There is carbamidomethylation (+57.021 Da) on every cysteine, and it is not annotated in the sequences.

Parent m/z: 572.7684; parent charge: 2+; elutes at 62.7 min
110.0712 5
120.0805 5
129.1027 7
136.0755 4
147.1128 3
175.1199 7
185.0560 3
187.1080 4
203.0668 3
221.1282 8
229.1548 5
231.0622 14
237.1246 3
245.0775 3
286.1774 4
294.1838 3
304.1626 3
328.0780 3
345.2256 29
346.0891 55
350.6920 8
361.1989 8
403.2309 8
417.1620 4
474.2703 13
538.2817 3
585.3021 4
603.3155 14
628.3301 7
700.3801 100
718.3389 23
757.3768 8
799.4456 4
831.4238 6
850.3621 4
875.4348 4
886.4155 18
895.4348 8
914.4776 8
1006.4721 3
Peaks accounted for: y_1 at 175.1199; y_2 at 361.1989; y_5 at 700.3801; y_5++ at 350.6920; y_6 at 799.4456; y_7 at 914.4776; b_2 at 231.0622; b_3 at 346.0891; b_3-H2O at 328.0780; a_2 at 203.0668
Interpretation: DDDVPLEWR
Posterior probability: 99%
Molecular formula: C50H73N13O18
Intensity explained: 49%
Bond coverage: 5 of 8
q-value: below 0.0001
Precursor neutral mass: 1143.522 Da
Residues whose order the peaks leave open: P5-E7
Apparently also in the isolation window: KQELEEELDEAVER (3+, m/z 572.95): y_2 at 304.1626; y_3 at 403.2309; y_4 at 474.2703; y_5 at 603.3155; b_5 at 628.3301; y_6 at 718.3389; b_6 at 757.3768; y_7 at 831.4238; b_7 at 886.4155

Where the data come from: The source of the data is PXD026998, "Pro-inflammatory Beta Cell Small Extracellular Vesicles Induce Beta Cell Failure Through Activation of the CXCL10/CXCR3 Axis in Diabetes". Species of origin: Mus musculus. Sample details: strain: MIN6; material: small extracellular vesicles from beta cells. Protein digestion was performed with trypsin. Peptides were fragmented with HCD and the spectra were recorded on Orbitrap Fusion Lumos.